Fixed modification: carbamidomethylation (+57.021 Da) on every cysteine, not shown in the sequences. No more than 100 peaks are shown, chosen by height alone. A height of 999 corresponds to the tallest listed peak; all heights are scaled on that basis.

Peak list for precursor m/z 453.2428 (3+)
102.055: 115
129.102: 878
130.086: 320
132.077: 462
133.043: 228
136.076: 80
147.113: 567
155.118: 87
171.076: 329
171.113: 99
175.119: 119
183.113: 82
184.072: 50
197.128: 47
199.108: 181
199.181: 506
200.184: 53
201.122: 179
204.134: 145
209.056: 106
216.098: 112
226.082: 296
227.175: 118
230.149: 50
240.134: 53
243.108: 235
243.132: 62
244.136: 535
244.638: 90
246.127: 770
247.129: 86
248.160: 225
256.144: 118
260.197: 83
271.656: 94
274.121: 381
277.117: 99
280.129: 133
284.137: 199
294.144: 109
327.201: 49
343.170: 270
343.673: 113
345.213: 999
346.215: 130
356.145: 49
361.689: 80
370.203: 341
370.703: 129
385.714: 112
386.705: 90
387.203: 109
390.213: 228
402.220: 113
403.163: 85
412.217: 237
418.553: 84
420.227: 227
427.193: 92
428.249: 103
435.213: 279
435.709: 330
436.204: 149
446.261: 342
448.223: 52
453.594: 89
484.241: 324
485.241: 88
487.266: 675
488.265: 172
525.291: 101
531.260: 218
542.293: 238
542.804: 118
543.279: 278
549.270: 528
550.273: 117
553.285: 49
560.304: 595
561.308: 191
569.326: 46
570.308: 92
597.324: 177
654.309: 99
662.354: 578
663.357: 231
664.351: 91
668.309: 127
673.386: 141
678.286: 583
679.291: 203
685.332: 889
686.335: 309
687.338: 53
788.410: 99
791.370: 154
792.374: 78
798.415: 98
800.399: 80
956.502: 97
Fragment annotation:
147.113 → y1 +K
248.160 → y2 +T
345.213 → y3 +P
446.261 → y4 +T
560.304 → y5 +N
673.386 → y6 +I
788.410 → y7 +D
956.502 → y9 +PA
542.804 → y10++ +K
274.121 → b2 +CI
402.220 → b3 +K
570.308 → b5 +PA
685.332 → b6 +D
343.170 → b6++
798.415 → b7 +I
129.102 → y1-H2O
130.086 → y1-NH3
230.149 → y2-H2O
327.201 → y3-H2O
428.249 → y4-H2O
542.293 → y5-H2O
543.279 → y5-NH3
553.285 → b5-NH3
668.309 → b6-NH3
448.223 → b8-NH3++
133.043 → a1
246.127 → a2
412.217 → KPAD internal
247.129 → a2 M+1
343.673 → b6++ M+1
346.215 → y3 M+1
561.308 → y5 M+1
686.335 → b6 M+1
687.338 → b6 M+2
Suggested sequence: CIKPADINTPTK 0.99
Mods: only the fixed ones; Chemical formula: C58H100N16O19S; Calculated mass: 1356.7071 Da; Mass error: -0.4 ppm; Intensity explained: 44%; Backbone bonds with an ion: 9 of 11; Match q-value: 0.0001; Protein's organism: Giardia intestinalis; Precursor neutral mass: 1356.707 Da; Stretches of unproven order: C1-I2, P4-A5

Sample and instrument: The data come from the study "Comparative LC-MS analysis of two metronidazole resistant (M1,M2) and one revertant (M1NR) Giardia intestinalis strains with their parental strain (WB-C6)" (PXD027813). Sample: Giardia lamblia ATCC 50803. Trophozoites grown to 80% confluence in TYI-S-33, PBS-washed pellets lysed in octyl glucopyranoside/6 M urea, reduced, alkylated, on-filter trypsin digest; label-free 150 min C18 reversed-phase gradient on Q Exactive Plus Orbitrap. Recorded for this sample: material: trophozoite cells; medium: TYI-S-33; strain: WB-C6; genotype: parental, metronidazole sensitive. Protein digestion was performed with trypsin. Precursors were fragmented using HCD; instrument: Q Exactive Plus.